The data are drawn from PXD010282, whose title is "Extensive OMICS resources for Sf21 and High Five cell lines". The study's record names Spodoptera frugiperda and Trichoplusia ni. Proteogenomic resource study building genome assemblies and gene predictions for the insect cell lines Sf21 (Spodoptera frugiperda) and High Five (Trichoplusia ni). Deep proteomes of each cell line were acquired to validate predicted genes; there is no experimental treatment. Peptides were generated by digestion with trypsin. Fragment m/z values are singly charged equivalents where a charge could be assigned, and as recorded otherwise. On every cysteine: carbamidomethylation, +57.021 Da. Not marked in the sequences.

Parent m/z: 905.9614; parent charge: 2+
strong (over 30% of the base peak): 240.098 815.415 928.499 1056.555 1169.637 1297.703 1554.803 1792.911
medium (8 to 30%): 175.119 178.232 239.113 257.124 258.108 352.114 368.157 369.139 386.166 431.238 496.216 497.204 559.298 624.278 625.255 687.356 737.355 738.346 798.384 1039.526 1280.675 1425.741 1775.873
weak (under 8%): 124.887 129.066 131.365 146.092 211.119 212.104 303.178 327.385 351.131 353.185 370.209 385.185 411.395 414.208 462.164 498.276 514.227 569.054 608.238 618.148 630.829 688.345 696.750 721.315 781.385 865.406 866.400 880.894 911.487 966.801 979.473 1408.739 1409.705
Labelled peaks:
- y1 +R, 175.119
- y2 +Q, 303.178
- y3 +Q, 431.238
- y4 +Q, 559.298
- y5 +Q, 687.356
- y6 +Q, 815.415
- y7 +L, 928.499
- y8 +Q, 1056.555
- y9 +I, 1169.637
- y10 +Q, 1297.703
- y12 +EQ, 1554.803
- b2 +QQ, 257.124
- b3 +E, 386.166
- b4 +Q, 514.227
- y3-NH3, 414.208
- y6-NH3, 798.384
- y8-NH3, 1039.526
- y10-NH3, 1280.675
- y11-NH3, 1408.739
- b2-H2O, 239.113
- b2-NH3, 240.098
- b3-H2O, 368.157
- b3-NH3, 369.139
- b4-H2O, 496.216
- b4-NH3, 497.204
- b5-H2O, 624.278
- b5-NH3, 625.255
- b6-H2O, 737.355
- b6-NH3, 738.346
- b7-NH3, 866.400
- QE internal, 258.108
- QQI internal, 370.209
- QQQ internal, 385.185
Possible peptides:
1. QQEQQIQLQQQQQR | 99%
Modified residues: none; Molecular formula: C73H123N27O27; Share of listed intensity explained: 78%